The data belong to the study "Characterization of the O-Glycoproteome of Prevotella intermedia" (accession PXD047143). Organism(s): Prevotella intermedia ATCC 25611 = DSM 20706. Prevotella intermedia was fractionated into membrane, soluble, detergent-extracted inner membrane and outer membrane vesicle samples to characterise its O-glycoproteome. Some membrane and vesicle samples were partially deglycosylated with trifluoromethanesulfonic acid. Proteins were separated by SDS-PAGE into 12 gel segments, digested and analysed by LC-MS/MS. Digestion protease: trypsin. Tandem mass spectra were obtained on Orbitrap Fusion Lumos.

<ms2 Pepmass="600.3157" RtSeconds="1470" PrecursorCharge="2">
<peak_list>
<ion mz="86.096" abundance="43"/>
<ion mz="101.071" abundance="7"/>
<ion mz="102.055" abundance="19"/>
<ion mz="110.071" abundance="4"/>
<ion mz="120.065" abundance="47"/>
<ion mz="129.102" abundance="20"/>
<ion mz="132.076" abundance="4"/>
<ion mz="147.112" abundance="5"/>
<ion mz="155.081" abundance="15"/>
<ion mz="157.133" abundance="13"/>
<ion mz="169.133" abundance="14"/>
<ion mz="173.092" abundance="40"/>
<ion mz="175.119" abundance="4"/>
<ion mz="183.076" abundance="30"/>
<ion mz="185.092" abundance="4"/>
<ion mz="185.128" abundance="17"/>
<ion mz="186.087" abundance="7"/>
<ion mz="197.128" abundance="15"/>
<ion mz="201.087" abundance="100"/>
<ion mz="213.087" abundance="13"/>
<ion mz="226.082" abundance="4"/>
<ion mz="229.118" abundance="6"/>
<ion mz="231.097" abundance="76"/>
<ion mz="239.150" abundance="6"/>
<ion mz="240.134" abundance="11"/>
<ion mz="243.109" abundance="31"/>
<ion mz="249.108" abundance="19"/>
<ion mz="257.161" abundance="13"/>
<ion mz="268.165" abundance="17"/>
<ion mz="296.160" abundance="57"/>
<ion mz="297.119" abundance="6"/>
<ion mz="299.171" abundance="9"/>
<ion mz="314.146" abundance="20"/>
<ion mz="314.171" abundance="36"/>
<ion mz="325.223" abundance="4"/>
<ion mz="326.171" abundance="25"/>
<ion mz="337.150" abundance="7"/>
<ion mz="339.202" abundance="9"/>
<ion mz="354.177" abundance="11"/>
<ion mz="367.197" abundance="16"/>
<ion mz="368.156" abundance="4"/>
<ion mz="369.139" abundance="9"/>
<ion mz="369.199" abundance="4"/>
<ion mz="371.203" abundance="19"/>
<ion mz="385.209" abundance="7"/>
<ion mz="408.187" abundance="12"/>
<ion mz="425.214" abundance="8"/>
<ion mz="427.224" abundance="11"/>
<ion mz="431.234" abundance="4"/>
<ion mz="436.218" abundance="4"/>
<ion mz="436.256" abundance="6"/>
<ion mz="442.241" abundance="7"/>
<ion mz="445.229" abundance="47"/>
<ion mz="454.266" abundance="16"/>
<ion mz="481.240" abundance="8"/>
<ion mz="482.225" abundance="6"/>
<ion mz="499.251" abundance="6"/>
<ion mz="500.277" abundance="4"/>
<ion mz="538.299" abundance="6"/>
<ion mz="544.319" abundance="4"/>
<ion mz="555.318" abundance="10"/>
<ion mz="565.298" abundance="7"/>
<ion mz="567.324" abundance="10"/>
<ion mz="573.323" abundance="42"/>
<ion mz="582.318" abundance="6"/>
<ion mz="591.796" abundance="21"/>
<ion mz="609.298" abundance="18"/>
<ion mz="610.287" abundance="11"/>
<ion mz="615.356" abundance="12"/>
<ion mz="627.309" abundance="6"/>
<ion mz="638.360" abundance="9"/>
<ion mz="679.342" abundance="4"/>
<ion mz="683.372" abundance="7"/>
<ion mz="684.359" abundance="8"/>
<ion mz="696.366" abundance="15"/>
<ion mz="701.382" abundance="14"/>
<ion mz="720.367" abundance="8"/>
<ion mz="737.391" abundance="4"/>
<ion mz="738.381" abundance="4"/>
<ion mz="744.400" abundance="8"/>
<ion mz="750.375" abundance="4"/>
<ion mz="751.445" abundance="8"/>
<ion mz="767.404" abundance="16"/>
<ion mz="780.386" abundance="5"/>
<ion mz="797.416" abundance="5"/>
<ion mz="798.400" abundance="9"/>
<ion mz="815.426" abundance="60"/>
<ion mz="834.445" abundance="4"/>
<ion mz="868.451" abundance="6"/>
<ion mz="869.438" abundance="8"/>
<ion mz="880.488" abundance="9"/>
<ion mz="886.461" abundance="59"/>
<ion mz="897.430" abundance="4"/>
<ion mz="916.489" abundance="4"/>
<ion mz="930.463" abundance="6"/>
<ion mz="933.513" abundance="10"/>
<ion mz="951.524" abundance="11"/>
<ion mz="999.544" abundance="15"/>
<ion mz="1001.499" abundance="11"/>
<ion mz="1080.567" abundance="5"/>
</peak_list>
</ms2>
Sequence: EALANQKPVET (prob. 99%)
PTMs: none
Calculated mass: 1198.6194 Da
Precursor error: -2.1 ppm
Measured neutral mass: 1198.617 Da
Cleavage: one end was not made by the enzyme
Fragment matches:
201.087  b2
231.097  y2-H2O
815.426  y7
886.461  y8
296.160  b3-H2O
445.229  y4
120.065  y1
86.096  imm(L/I)
573.323  y5
173.092  a2
314.171  b3
243.109  internal NQ
183.076  b2-H2O
326.171  internal PVE
314.146  internal ANQ
102.055  a1
249.108  y2
371.203  internal NQK
609.298  b6-H2O
185.128  internal AL
367.197  b4-H2O
454.266  internal KPVE
197.128  internal PV
999.544  y9
169.133  internal PV-CO
701.382  y6
157.133  internal AL-CO
257.161  internal QK
610.287  b6-NH3
951.524  b9
555.318  y5-H2O
933.513  b9-H2O
798.400  y7-NH3
299.171  internal LAN
869.438  y8-NH3
481.240  b5-H2O
684.359  y6-NH3
186.087  internal AN
683.372  y6-H2O
442.241  internal ANQK
385.209  b4
101.071  imm(Q)
229.118  internal VE
499.251  b5
482.225  b5-NH3
868.451  y8-H2O
627.309  b6
797.416  y7-H2O
1080.567  b10
369.199  b7-H2O++
738.381  b7-NH3
500.277  y9++
834.445  b8-H2O
737.391  b7-H2O
325.223  internal KPV